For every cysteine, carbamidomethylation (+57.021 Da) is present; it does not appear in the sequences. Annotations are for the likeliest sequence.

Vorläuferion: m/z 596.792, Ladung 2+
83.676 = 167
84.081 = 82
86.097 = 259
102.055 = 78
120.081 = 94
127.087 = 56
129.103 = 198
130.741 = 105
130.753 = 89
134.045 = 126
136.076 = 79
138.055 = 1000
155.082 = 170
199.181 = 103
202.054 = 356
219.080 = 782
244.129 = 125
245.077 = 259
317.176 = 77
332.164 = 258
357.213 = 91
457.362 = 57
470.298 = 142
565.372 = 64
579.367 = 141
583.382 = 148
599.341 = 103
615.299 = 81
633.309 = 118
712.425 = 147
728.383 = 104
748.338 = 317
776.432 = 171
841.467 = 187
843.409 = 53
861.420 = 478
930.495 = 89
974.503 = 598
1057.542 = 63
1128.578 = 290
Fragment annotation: y1 +D = 134.045, y5 = 633.309, y6 +D = 748.338, y7 +I = 861.420, y8 +I = 974.503, b2 +AM(+15.99) = 219.080, b3 +I = 332.164, b8 = 930.495, y2-H2O = 245.077, y5-H2O = 615.299, y7-H2O = 843.409, y9-CH4SO = 1057.542, b2-CH4SO = 155.082, int(DK) = 244.129, int(IDK) = 357.213, int(IIDK) = 470.298, imm. K-NH3 = 84.081, imm. L/I = 86.097, imm. E = 102.055
Possible identities:
1) AM(+15.99)IIDKLEED [99%]
PTMs: oxidation on M2
Calculated monoisotopic mass: 1191.5693 Da
Explained intensity: 53%
Bonds covered: 6 of 9

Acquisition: Species sampled: Homo sapiens. Cell pellets lysed in detergent buffer, MHC-I complexes immunoprecipitated with W6/32 beads, acid-eluted, peptides desalted on C18 stage tips; nanoLC C18 (56 or 106 min gradient) on Q Exactive HF, positive mode, top-20 DDA. The sample: strain: Fibro-iPSC; material: cells; treatment: untreated; extract: MHC class I immunoprecipitation (W6/32). The peptides were not produced by a protease digestion step. Mass spectrometer used: Q Exactive HF.